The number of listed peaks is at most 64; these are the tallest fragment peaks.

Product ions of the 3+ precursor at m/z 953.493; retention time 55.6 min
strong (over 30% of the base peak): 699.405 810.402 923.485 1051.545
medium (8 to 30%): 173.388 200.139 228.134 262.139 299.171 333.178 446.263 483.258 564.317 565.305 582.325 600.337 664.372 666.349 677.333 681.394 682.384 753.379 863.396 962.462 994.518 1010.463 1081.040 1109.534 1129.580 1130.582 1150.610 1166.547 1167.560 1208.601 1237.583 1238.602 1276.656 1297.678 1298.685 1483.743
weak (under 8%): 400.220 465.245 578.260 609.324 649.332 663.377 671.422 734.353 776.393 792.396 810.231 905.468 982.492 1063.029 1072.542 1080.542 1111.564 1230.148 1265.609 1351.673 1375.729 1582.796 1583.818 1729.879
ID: NIATTVVPDAFFVGEFVGAIGSGYIADK (almost certain, 99%)
Modified residues: none | Molecular formula: C133H200N30O40 | Bond coverage: 20 of 27 | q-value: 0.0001
Peaks accounted for:
y2	262.139
y3	333.178
y4	446.263
y5	609.324
y6	666.349
y7	753.379
y8	810.402
y9	923.485
y10	994.518
y11	1051.545
y12	1150.610
y13	1297.678
y15	1483.743
y16	1582.796
y17	1729.879
y21^2	1080.542
b2	228.134
b3	299.171
b4	400.220
b6	600.337
b7	699.405
b11	1129.580
b12	1276.656
b13	1375.729
y8-18	792.396
y9-18	905.468
b5-18	483.258
b6-18	582.325
b7-18	681.394
b7-17	682.384
a2	200.139
internal-PDAFF	578.260
internal-PDAFFV	677.333
b11+i	1130.582
y13+i	1298.685

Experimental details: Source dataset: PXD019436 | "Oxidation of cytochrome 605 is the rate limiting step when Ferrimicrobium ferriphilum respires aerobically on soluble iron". The specimen is from Ferrimicrobium acidiphilum DSM 19497. The sample: run type: fraction series; strain: DSM 19497; material: cells; fraction: basic reverse phase fraction 04. Proteolysis was carried out with trypsin. Measured on Orbitrap Fusion (HCD).